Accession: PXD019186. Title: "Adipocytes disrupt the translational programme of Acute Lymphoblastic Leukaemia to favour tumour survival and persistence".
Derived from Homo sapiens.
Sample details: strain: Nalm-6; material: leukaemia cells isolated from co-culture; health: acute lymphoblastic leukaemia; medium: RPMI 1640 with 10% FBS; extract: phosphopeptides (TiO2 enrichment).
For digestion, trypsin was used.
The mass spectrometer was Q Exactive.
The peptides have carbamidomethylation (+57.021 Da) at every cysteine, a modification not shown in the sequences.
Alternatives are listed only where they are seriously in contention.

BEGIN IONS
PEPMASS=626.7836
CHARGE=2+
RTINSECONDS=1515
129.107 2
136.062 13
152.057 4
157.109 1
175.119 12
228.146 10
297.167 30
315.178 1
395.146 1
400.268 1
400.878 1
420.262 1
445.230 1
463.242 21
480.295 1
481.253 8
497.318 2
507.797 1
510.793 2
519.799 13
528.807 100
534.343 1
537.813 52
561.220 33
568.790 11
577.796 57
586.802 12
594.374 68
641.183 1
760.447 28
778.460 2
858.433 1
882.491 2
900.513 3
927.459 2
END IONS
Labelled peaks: 594.374: y5 | 577.796: prec-98^2 | 561.220: b5-98 | 297.167: b3-98 | 760.447: y7-98 | 175.119: y1 | 228.146: b2 | 497.318: y4 | 927.459: y8-98 | 395.146: b3 | 157.109: y1-18 | 858.433: y7 | 420.262: PPPK internal | 400.268: y3 | 480.295: y4-17 | 641.183: b5-18
Top candidate: RAS[+79.9663]PS[+79.9663]PPPKR - very strong, 99%
Formula: C47H83N17O19P2 | Theoretical neutral mass: 1251.5526 Da | Precursor error: +0.0 ppm | Backbone bonds with an ion: 6 of 9 | Neutral mass: 1251.553 Da